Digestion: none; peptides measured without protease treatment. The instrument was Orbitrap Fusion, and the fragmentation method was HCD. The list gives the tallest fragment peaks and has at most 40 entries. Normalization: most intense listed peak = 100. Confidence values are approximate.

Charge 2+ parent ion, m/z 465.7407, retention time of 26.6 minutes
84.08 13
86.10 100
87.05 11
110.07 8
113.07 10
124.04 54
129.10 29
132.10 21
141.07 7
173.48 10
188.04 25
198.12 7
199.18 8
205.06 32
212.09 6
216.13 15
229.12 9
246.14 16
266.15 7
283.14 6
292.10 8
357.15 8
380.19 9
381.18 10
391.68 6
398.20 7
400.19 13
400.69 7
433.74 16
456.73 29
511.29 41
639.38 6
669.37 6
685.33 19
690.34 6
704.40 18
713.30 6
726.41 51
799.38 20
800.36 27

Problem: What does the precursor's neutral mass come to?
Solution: Using (m/z − 1.00728) × 2, the mass is 929.467 Da.

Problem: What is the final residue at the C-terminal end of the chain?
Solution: The residue is leucine or isoleucine (L/I).

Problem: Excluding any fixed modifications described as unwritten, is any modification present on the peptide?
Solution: Yes (oxidation on M2).

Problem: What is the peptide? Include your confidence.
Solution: GM[Oxidation]SKPPANI
Confidence: almost certain, 99%

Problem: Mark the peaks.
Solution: 132.10 y1 +I, 246.14 y2 +N, 511.29 y5 +PPA, 639.38 y6 +K, 726.41 y7 +S, 205.06 b2 +GM[Oxidation], 292.10 b3 +S, 685.33 b7, 799.38 b8 +N, 400.19 b8²⁺, 229.12 y2-NH3, 141.07 b2-CH4SO, 391.68 b8-NH3²⁺, 433.74 precursor-CH4SO²⁺, 456.73 precursor-H2O²⁺, 198.12 SK-H2O internal, 216.13 SK internal, 266.15 PPA internal, 283.14 PAN internal, 380.19 PPAN internal, 84.08 immonium K-NH3, 86.10 immonium L/I, 87.05 immonium N

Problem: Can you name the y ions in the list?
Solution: y1, y2, y5, y6 and y7.

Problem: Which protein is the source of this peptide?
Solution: Protein FAM98A (FAM98A, Q8NCA5), residues 154 to 162.